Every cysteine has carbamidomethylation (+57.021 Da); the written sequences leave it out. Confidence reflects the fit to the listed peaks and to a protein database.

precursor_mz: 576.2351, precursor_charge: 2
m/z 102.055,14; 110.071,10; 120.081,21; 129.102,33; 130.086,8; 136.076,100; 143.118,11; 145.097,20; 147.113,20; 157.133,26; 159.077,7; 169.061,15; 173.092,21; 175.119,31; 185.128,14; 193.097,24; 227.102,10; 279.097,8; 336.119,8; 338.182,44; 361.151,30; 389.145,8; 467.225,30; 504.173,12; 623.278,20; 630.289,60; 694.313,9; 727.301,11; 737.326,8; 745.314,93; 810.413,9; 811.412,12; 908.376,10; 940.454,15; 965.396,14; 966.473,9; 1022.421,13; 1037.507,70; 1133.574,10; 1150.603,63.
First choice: EGGYDYEYR (99%)
Calculated mass: 1150.4567 Da; Intensity explained: 50%; Measured neutral mass: 1150.456 Da
Annotation: 102.055 is a1; 136.076 is imm(Y); 159.077 is a2; 169.061 is b2-H2O; 175.119 is y1; 279.097 is YD internal; 336.119 is GYD internal; 338.182 is y2; 389.145 is b4-H2O; 467.225 is y3; 504.173 is b5-H2O; 630.289 is y4; 727.301 is y5-H2O; 745.314 is y5; 908.376 is y6; 965.396 is y7; 1022.421 is y8

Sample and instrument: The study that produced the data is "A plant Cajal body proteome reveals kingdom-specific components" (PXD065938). The specimen is from Nicotiana benthamiana. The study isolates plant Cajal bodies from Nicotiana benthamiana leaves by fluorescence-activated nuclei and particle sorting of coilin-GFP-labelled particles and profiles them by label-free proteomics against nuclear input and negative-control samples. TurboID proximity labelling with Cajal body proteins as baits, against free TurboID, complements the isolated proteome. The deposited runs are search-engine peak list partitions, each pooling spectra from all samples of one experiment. Sample details: material: leaf nuclear fractions and isolated Cajal bodies; extract: fluorescence-activated sorted nuclei and particles, crosslink reversed; method: label-free, Orbitrap Exploris 480, top20 HCD; pooled peak list. Digestion: trypsin. Multiply charged fragments may be listed at their singly charged m/z, since the data were charge-deconvoluted.